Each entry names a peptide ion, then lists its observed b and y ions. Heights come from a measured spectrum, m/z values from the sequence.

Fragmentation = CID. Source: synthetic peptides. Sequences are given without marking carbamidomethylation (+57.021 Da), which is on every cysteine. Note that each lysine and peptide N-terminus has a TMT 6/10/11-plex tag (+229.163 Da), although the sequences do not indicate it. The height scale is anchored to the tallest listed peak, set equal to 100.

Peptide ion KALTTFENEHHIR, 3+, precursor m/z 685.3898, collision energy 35
-----
562.32   100 <y4>
940.53   70 <b12^2>
746.92   67 <b9^2>
658.47   65 <b2>
625.38   62 <b7^2>
642.31   60 <y10^2>
815.45   52 <b10^2>
560.86   32 <b6^2>
734.37   30 <y12^2>
883.98   30 <b11^2>
805.41   27 <y6>
436.80   25 <b4^2>
487.33   25 <b5^2>
934.45   25 <y7>
771.55   22 <b3>
425.26   20 <y3>
1081.52   20 <y8>
386.28   18 <b3^2>
541.26   18 <y8^2>
591.79   18 <y9^2>
329.74   15 <b2^2>
587.43   15 <b1>
1182.57   15 <y9>
1283.61   10 <y10>
288.20   8 <y2>
294.22   8 <b1^2>
467.73   8 <y7^2>
872.60   8 <b4>
346.19   5 <y5^2>
403.21   5 <y6^2>
691.36   5 <y5>
973.64   5 <b5>
1120.71   5 <b6>
1467.73   5 <y12>
-----

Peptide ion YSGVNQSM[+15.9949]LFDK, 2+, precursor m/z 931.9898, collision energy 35
-----
376.28   100 <y1>
878.46   43 <b6>
1487.70   36 <b11>
636.36   24 <b4>
751.46   24 <y4>
638.37   21 <y3>
491.30   19 <y2>
1227.62   19 <y8>
750.40   18 <b5>
537.29   17 <b3>
480.27   14 <b2>
985.52   12 <y6>
898.49   11 <y5>
965.49   11 <b7>
1113.58   10 <y7>
1112.52   7 <b8>
1372.68   7 <b10>
1225.61   6 <b9>
1383.71   6 <y10>
1326.69   4 <y9>
692.36   3 <y10^2>
1470.75   3 <y11>
614.32   2 <y8^2>
735.88   2 <y11^2>
663.85   1 <y9^2>
-----

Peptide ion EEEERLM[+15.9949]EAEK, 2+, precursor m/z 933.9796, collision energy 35
-----
902.44   100 <b5>
576.36   2 <y3>
746.34   2 <b4>
754.88   2 <y10^2>
376.28   1 <y1>
1491.68   1 <b10>
-----

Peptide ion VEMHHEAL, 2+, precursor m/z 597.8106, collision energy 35
-----
496.74   100 <b6^2>
532.26   86 <b7^2>
726.38   34 <b4>
432.22   26 <b5^2>
469.24   9 <y4>
458.28   6 <b2>
863.44   5 <b5>
606.30   2 <y5>
737.34   2 <y6>
-----